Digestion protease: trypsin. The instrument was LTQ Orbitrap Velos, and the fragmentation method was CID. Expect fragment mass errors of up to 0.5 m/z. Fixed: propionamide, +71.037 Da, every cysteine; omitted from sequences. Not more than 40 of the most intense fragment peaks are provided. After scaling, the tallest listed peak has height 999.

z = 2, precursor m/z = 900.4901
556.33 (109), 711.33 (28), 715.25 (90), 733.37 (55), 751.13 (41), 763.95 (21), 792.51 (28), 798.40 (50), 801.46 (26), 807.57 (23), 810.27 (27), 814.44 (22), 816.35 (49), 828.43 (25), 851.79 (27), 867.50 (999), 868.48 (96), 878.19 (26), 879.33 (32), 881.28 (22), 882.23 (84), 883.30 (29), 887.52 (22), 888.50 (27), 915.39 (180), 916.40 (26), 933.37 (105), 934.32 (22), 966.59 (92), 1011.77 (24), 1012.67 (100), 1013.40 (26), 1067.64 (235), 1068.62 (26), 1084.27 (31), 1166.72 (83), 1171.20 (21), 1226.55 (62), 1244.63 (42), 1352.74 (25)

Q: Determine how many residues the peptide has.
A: The peptide has 17 residues.

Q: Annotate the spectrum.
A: 867.50 [y9], 1067.64 [y11], 915.39 [b8-H2O], 556.33 [y6], 933.37 [b8], 868.48 [y9 isotope], 966.59 [y10], 715.25 [b6-H2O], 1166.72 [y12], 1226.55 [b11-H2O], 733.37 [b6], 816.35 [b7-H2O], 1244.63 [b11], 1068.62 [y11 isotope], 916.40 [b8-H2O isotope], 1352.74 [y13], 814.44 [y15++], 934.32 [b8 isotope], 763.95 [y14++]

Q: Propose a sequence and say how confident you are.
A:
  TATCWVTVPTIPLGAAK [firm]

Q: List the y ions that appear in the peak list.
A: y6, y9, y10, y11, y12, y13, y14 and y15.